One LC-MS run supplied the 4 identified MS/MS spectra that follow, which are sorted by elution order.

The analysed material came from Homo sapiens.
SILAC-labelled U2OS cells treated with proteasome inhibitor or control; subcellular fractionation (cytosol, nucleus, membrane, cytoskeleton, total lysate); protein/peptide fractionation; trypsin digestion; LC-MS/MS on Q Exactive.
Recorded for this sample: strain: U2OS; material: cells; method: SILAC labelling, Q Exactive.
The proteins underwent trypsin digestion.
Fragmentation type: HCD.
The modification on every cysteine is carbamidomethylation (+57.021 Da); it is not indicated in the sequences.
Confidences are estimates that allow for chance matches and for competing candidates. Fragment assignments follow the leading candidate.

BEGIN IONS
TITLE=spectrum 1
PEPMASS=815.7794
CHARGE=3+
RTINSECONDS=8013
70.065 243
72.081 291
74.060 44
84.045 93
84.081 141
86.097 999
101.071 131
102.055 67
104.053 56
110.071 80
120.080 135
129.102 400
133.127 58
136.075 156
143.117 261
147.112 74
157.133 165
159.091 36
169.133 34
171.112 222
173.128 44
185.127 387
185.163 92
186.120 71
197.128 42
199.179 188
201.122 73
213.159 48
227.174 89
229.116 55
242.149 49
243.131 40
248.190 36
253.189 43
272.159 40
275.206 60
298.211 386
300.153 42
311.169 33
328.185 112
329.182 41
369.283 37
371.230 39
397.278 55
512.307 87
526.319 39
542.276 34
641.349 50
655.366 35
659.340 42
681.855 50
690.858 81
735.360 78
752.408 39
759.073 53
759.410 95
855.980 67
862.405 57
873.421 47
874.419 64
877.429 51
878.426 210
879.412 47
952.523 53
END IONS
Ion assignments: y1 +K 147.112, y1^2+ 74.060, y2 +K 275.206, y6 752.408, y8 +SL 952.523, y15^2+ 855.980, y20^3+ 759.073, b2 +AV 171.112, b3 +T 272.159, b4 +G 329.182, b7 +YKD 735.360, b13^2+ 690.858, y1-18 129.102, b4-18 311.169, b13-18^2+ 681.855, a2 143.117, int. VT-28 173.128, int. LI-28 199.179, int. VT 201.122, int. LI 227.174, imm. P 70.065, imm. V 72.081, imm. Q-17 84.045, imm. K-17 84.081, imm. L/I 86.097, imm. Q 101.071, imm. M 104.053, imm. F 120.080, imm. Y 136.075, y20^3+ iso1 759.410
Suggested sequence: AVTGYKDPYSGKLISLFQAMKK
How sure: very likely
Molecular formula: C113H181N27O31S
Precursor error: +1.1 ppm
From protein: Plectin (PLEC, Q15149)
Position in protein: 4147-4168
Measured neutral mass: 2444.316 Da
Order taken from the database: A1-V2, Y5-D7, P8-L13, S15-L16, F17-M20

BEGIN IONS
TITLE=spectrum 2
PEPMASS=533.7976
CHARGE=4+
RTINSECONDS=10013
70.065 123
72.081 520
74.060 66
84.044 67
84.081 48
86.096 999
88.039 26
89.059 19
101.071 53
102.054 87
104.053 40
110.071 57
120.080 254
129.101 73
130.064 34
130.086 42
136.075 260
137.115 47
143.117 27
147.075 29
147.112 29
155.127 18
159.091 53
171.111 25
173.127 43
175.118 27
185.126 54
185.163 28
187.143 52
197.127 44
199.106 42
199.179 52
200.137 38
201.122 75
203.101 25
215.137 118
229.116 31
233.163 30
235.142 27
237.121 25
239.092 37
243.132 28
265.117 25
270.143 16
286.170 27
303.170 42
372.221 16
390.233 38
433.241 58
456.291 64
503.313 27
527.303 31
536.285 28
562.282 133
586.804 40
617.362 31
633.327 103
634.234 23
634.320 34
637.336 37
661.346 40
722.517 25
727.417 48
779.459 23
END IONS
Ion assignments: y1 +K 147.112, y1^2+ 74.060, y3 +KD 390.233, y4 +I 503.313, y6 +YI 779.459, y8^2+ +YE 536.285, y9^2+ +T 586.804, y10^2+ +T 637.336, b6 633.327, y1-18 129.101, y1-17 130.086, y3-18 372.221, int. LT-28 187.143, int. LT-18 197.127, int. TT 203.101, int. LT 215.137, int. TY-28 237.121, int. TY 265.117, imm. V 72.081, imm. E-18 84.044, imm. K-17 84.081, imm. L/I 86.096, imm. D 88.039, imm. E 102.054, imm. F 120.080, imm. Y 136.075
Suggested sequence: SGKFNVLLTTYEYIIKDK
How sure: very likely
Molecular formula: C100H158N22O29
Precursor error: +2.2 ppm
Measured neutral mass: 2131.161 Da
Order taken from the database: S1-V6, Y11-E12, Y13-I14, K16-D17

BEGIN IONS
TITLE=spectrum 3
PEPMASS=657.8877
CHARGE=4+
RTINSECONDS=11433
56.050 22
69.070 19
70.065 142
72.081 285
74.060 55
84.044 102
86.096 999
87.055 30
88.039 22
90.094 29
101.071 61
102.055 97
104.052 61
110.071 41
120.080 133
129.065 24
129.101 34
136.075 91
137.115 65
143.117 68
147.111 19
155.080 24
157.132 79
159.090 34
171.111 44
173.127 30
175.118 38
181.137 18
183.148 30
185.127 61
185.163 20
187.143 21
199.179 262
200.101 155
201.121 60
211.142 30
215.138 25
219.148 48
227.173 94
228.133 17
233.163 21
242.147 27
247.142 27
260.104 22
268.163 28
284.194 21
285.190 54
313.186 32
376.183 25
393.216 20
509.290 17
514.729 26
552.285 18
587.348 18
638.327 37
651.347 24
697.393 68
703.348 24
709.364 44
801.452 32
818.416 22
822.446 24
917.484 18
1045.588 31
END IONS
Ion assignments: y1 +R 175.118, y7 818.416, y8 +V 917.484, y18^2+ 1045.588, y18^3+ 697.393, y22^3+ 801.452, b2 +LL 227.173, b3 +G 284.194, a2 199.179, int. GA 129.065, int. LG-28 143.117, int. AL-28 157.132, int. LG 171.111, int. LP-28 183.148, int. AL 185.127, int. LT-28 187.143, int. GAA 200.101, int. LP 211.142, int. LT 215.138, int. QL 242.147, int. MQ 260.104, int. LGAA 313.186, imm. P 70.065, imm. V 72.081, imm. T 74.060, imm. E-18 84.044, imm. L/I 86.096, imm. D 88.039, imm. Q 101.071, imm. E 102.055, imm. M 104.052, imm. H 110.071
Suggested sequence: LLGAALPLLTKEQLHLVMQGDVIR
How sure: very likely
Molecular formula: C119H206N32O32S
Precursor error: +0.8 ppm
From protein: Myb-binding protein 1A (MYBBP1A, Q9BQG0)
Position in protein: 308-331
Measured neutral mass: 2627.522 Da
Order taken from the database: A4-L6, P7-L16, M18-I23

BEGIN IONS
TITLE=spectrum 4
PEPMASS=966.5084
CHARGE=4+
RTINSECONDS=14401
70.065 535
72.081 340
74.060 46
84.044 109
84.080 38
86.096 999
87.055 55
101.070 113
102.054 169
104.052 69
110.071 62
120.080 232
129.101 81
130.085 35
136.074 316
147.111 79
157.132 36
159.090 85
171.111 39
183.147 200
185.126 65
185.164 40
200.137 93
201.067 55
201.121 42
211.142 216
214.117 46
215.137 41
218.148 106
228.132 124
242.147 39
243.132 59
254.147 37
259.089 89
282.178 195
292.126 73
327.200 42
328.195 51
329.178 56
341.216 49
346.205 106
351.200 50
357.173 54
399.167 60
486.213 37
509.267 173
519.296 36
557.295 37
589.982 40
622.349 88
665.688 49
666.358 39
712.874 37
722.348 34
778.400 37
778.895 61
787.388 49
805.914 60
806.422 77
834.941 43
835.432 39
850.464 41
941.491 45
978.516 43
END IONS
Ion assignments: y1 +K 147.111, y1^2+ 74.060, y2 +A 218.148, y3 +Q 346.205, y4 +Y 509.267, y5 +L 622.349, y7 +DI 850.464, y8 +Q 978.516, y14^2+ 805.914, b2 +IP 211.142, b3 +A 282.178, b8 787.388, b14^2+ 712.874, b15^2+ +M 778.400, b16^2+ +L 834.941, b18^2+ +VN 941.491, y1-18 129.101, y1-17 130.085, y2-18 200.137, y2-17 201.121, y3-18 328.195, y3-17 329.178, a2 183.147, int. AL-28 157.132, int. AL 185.126, int. VN 214.117, int. LE-28 215.137, int. NL 228.132, int. LE 243.132, int. EE 259.089, int. YQ 292.126, int. LVN 327.200, int. NLE 357.173, int. NLEE 486.213, imm. P 70.065, imm. V 72.081, imm. E-18 84.044, imm. K-17 84.080, imm. L/I 86.096, imm. N 87.055, imm. Q 101.070, imm. E 102.054, imm. M 104.052, imm. F 120.080, imm. Y 136.074, b15^2+ iso1 778.895, y14^2+ iso1 806.422
Suggested sequence: IPADTFAALKNPNAMLVNLEEPLASTYQDILYQAK
How sure: very likely
Molecular formula: C175H276N42O54S
Precursor error: +4.7 ppm
From protein: Ras GTPase-activating-like protein IQGAP1 (IQGAP1, P46940)
Position in protein: 232-266
Measured neutral mass: 3862.004 Da
Order taken from the database: I1-P2, D4-A8, L9-A14, V17-N18, L19-E21, P22-Y27, D29-I30